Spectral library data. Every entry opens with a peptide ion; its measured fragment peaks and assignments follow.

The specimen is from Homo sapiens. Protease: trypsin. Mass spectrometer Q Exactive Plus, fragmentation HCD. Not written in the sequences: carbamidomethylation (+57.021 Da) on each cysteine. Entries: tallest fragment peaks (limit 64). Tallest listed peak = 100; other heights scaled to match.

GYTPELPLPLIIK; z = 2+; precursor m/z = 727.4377
{1440.047, 12}
{1153.565, 17}
{1152.566, 13}
{1132.728, 39} y10
{1053.502, 15}
{1011.598, 14}
{924.461, 14}
{906.637, 19} y8
{809.433, 11}
{793.551, 95} y7
{769.490, 13}
{682.456, 11}
{583.417, 38} y5
{569.378, 12}
{566.870, 18} y10²⁺
{456.291, 21}
{437.311, 12} int LPLI
{436.223, 12}
{385.254, 24}
{373.280, 12} y3
{340.186, 16} int PEL
{324.228, 21} int LPL
{301.128, 19}
{284.102, 46}
{260.198, 39} y2
{234.144, 13}
{227.103, 86}
{221.091, 36} b2
{217.080, 11}
{215.140, 12}
{214.097, 10}
{211.144, 36}
{201.123, 19}
{199.108, 15}
{199.072, 13}
{193.097, 62} a2
{187.143, 14}
{185.165, 10}
{183.149, 12}
{175.119, 43}
{173.128, 13}
{159.092, 71}
{159.078, 12}
{155.081, 10}
{147.113, 51} y1
{143.117, 11}
{136.076, 83} immonium Y
{132.080, 9}
{130.086, 14} y1-NH3
{129.102, 53} y1-H2O
{128.107, 13}
{126.239, 9}
{120.081, 100}
{110.071, 13}
{102.055, 11} immonium E
{101.071, 20}
Match probability: 99%